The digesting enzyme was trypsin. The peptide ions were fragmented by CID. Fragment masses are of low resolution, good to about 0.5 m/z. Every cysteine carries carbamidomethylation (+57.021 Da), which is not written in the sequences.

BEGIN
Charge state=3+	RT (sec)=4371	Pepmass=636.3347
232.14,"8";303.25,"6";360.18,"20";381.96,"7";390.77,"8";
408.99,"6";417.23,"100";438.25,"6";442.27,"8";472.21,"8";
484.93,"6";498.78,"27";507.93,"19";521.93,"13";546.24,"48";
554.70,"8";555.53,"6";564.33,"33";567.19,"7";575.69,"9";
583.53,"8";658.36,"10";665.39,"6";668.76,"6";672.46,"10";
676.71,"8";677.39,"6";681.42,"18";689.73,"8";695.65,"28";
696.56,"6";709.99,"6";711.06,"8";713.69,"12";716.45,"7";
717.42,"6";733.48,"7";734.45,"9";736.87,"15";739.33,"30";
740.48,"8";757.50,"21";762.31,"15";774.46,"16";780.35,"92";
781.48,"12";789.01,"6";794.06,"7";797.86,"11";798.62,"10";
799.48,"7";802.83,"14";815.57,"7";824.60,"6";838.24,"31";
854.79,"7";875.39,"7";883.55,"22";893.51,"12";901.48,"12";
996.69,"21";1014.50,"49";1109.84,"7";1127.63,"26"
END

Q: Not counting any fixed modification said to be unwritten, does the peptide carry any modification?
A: Modifications to report: none.

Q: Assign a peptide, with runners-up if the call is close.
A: LTLNSEVGSLLFSEGGAGR (confidence 99%)

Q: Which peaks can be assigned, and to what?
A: 232.14 y_2, 303.25 y_3, 360.18 y_4, 417.23 y_5, 546.24 y_6, 780.35 y_8, 390.77 y_8++, 893.51 y_9, 575.69 y_12++, 733.48 y_15++, 442.27 b_4, 658.36 b_6, 757.50 b_7, 901.48 b_9, 1014.50 b_10, 507.93 b_10++, 1127.63 b_11, 564.33 b_11++, 774.46 b_15++, 802.83 b_16++, 838.24 b_17++, 762.31 y_8-H2O, 875.39 y_9-H2O, 438.25 y_9-H2O++, 739.33 b_7-H2O, 498.78 b_10-H2O++, 672.46 b_13-H2O++, 736.87 b_14-H2O++, 794.06 b_16-H2O++, 781.48 y_8 isotope